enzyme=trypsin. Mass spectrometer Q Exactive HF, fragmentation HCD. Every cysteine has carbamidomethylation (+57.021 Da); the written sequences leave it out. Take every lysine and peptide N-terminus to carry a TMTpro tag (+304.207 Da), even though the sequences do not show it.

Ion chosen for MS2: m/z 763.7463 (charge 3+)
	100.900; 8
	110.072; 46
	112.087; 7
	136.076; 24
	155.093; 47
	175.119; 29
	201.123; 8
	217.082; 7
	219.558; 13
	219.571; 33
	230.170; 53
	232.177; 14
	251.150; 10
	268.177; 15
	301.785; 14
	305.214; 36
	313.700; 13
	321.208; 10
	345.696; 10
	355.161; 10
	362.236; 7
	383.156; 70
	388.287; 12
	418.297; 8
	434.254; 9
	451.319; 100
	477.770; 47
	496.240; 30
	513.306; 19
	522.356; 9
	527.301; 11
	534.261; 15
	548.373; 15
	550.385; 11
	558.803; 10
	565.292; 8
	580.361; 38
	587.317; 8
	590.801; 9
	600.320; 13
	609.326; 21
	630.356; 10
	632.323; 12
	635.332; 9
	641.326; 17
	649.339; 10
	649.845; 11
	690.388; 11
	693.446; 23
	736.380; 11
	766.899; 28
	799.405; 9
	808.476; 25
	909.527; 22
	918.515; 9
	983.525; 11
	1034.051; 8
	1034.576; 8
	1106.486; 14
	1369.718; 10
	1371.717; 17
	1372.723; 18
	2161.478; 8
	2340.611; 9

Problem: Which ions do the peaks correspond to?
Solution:
y1 451.319
y2 580.361
y3 693.446
y4 808.476
y5 909.527
b3 690.388
b3++ 345.696
b6++ 534.261
b7++ 590.801
b8++ 641.326
b8-H2O++ 632.323
R-NH3 immonium 112.087
intact tag 305.214

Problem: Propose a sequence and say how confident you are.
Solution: RNDTM[Oxidation]ELTVTDIEK, near certain